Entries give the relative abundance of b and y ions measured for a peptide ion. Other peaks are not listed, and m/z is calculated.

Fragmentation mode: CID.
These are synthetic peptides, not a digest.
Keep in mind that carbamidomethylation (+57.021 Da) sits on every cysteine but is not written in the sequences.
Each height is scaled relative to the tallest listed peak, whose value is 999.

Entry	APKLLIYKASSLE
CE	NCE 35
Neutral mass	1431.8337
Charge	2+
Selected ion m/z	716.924
| mz | I(rel) | Annotation |
| ----- | ----- | ----- |
| 261.145 | 32 | y2 |
| 297.192 | 91 | b3 |
| 348.177 | 24 | y3 |
| 399.206 | 8 | y7(2+) |
| 400.257 | 2 | b7(2+) |
| 410.276 | 270 | b4 |
| 435.209 | 18 | y4 |
| 464.305 | 4 | b8(2+) |
| 506.246 | 63 | y5 |
| 512.290 | 12 | y9(2+) |
| 523.360 | 402 | b5 |
| 543.340 | 35 | b10(2+) |
| 586.856 | 67 | b11(2+) |
| 632.879 | 999 | y11(2+) |
| 634.341 | 420 | y6 |
| 636.444 | 599 | b6 |
| 643.398 | 758 | b12(2+) |
| 681.406 | 180 | y12(2+) |
| 797.404 | 650 | y7 |
| 799.508 | 330 | b7 |
| 910.488 | 641 | y8 |
| 927.603 | 132 | b8 |
| 998.640 | 87 | b9 |
| 1023.572 | 572 | y9 |
| 1085.672 | 130 | b10 |
| 1136.656 | 305 | y10 |
| 1172.704 | 48 | b11 |
| 1264.751 | 44 | y11 |
| 1285.788 | 33 | b12 |

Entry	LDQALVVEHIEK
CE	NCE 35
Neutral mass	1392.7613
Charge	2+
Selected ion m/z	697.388
| mz | I(rel) | Annotation |
| ----- | ----- | ----- |
| 229.118 | 26 | b2 |
| 276.155 | 41 | y2 |
| 357.177 | 101 | b3 |
| 377.708 | 1 | y6(2+) |
| 389.239 | 54 | y3 |
| 427.243 | 7 | y7(2+) |
| 428.214 | 202 | b4 |
| 483.785 | 5 | y8(2+) |
| 503.272 | 5 | b9(2+) |
| 519.303 | 10 | y9(2+) |
| 526.298 | 245 | y4 |
| 541.298 | 180 | b5 |
| 583.332 | 294 | y10(2+) |
| 624.335 | 17 | b11(2+) |
| 640.366 | 297 | b6 |
| 640.846 | 297 | y11(2+) |
| 655.341 | 390 | y5 |
| 739.435 | 66 | b7 |
| 754.409 | 883 | y6 |
| 853.478 | 999 | y7 |
| 868.477 | 64 | b8 |
| 966.562 | 489 | y8 |
| 1005.536 | 78 | b9 |
| 1037.599 | 240 | y9 |
| 1118.620 | 116 | b10 |
| 1165.658 | 26 | y10 |
| 1247.663 | 127 | b11 |
| 1280.684 | 6 | y11 |

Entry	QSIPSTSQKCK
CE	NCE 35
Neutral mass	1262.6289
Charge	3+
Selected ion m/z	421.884
| mz | I(rel) | Annotation |
| ----- | ----- | ----- |
| 147.113 | 5 | y1 |
| 154.075 | 1 | y2(2+) |
| 216.098 | 11 | b2 |
| 218.123 | 3 | y3(2+) |
| 282.152 | 5 | y4(2+) |
| 307.143 | 19 | y2 |
| 325.668 | 40 | y5(2+) |
| 329.182 | 7 | b3 |
| 376.192 | 26 | y6(2+) |
| 419.708 | 1 | y7(2+) |
| 426.235 | 1 | b4 |
| 435.238 | 13 | y3 |
| 468.234 | 999 | y8(2+) |
| 479.254 | 12 | b9(2+) |
| 513.267 | 3 | b5 |
| 524.776 | 69 | y9(2+) |
| 559.269 | 47 | b10(2+) |
| 563.297 | 17 | y4 |
| 568.292 | 35 | y10(2+) |
| 650.329 | 30 | y5 |
| 701.346 | 1 | b7 |
| 751.377 | 4 | y6 |
| 829.405 | 1 | b8 |
| 838.409 | 1 | y7 |
| 935.461 | 1 | y8 |

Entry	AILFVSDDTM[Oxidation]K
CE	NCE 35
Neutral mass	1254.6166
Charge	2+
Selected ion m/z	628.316
| mz | I(rel) | Annotation |
| ----- | ----- | ----- |
| 185.128 | 50 | b2 |
| 294.148 | 16 | y2 |
| 298.213 | 226 | b3 |
| 313.129 | 1 | y5(2+) |
| 395.196 | 66 | y3 |
| 406.179 | 7 | y7(2+) |
| 445.281 | 227 | b4 |
| 479.713 | 25 | y8(2+) |
| 510.223 | 86 | y4 |
| 536.255 | 565 | y9(2+) |
| 544.349 | 436 | b5 |
| 592.797 | 26 | y10(2+) |
| 631.381 | 1 | b6 |
| 712.282 | 999 | y6 |
| 746.408 | 50 | b7 |
| 811.350 | 735 | y7 |
| 861.435 | 45 | b8 |
| 958.419 | 675 | y8 |
| 962.483 | 24 | b9 |
| 1071.503 | 337 | y9 |
| 1109.518 | 53 | b10 |
| 1184.587 | 1 | y10 |